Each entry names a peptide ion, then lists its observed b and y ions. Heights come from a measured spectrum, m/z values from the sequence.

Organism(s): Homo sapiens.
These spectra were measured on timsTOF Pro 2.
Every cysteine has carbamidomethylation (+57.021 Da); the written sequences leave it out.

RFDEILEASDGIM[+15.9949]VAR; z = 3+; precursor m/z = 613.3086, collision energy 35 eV
246.156 179 y(2)+
331.169 228 b(5)++
345.224 234 y(3)+
387.711 266 b(6)++
419.204 137 b(3)+
452.232 167 b(7)++
487.751 226 b(8)++
492.260 428 y(4)+
548.246 999 b(4)+
605.344 217 y(5)+
661.330 369 b(5)+
662.365 19 y(6)+
774.414 902 b(6)+
777.392 270 y(7)+
864.424 342 y(8)+
903.457 272 b(7)+
935.461 341 y(9)+
974.494 127 b(8)+
1061.526 108 b(9)+
1064.504 183 y(10)+
1176.553 150 b(10)+
1177.588 101 y(11)+
1233.575 105 b(11)+

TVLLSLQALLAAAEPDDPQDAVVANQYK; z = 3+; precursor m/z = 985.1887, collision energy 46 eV
314.207 72 b(3)+
427.292 478 b(4)+
438.235 883 y(3)+
514.324 825 b(5)+
552.278 420 y(4)+
616.817 666 y(11)++
623.315 398 y(5)+
674.331 811 y(12)++
722.383 485 y(6)+
731.844 999 y(13)++
755.466 673 b(7)+
780.370 355 y(14)++
821.452 282 y(7)+
826.503 463 b(8)+
844.892 586 y(15)++
880.410 731 y(16)++
892.489 652 y(8)+
939.587 615 b(9)+
951.447 536 y(18)++
1007.516 398 y(9)+
1007.989 536 y(19)++
1052.671 673 b(10)+
1123.708 376 b(11)+
1135.574 152 y(10)+
1194.746 217 b(12)+
1232.627 521 y(11)+
1265.783 478 b(13)+
1347.654 514 y(12)+
1394.825 355 b(14)+
1462.681 536 y(13)+
1559.734 275 y(14)+

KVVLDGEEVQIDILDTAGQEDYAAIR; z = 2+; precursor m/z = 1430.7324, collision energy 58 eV
555.350 957 b(5)+
593.341 999 y(5)+
969.525 535 b(9)+
1194.575 591 y(11)+
1650.797 338 y(15)+

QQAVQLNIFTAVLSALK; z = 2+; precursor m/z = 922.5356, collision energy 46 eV
328.162 999 b(3)+
427.230 670 b(4)+
531.350 468 y(5)+
555.289 659 b(5)+
668.373 531 b(6)+
782.416 213 b(7)+
949.572 670 y(9)+
1176.699 839 y(11)+
1289.783 723 y(12)+

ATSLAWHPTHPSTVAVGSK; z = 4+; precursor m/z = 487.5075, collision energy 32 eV
291.166 348 y(3)+
423.240 903 y(9)++
461.272 392 y(5)+
542.293 999 y(11)++
560.340 200 y(6)+
590.820 607 y(12)++
600.301 829 b(11)++
661.388 570 y(7)+
694.341 925 b(13)++
743.875 584 b(14)++
748.420 392 y(8)+
845.473 178 y(9)+
1083.579 688 y(11)+
1180.632 74 y(12)+
1687.891 67 y(16)+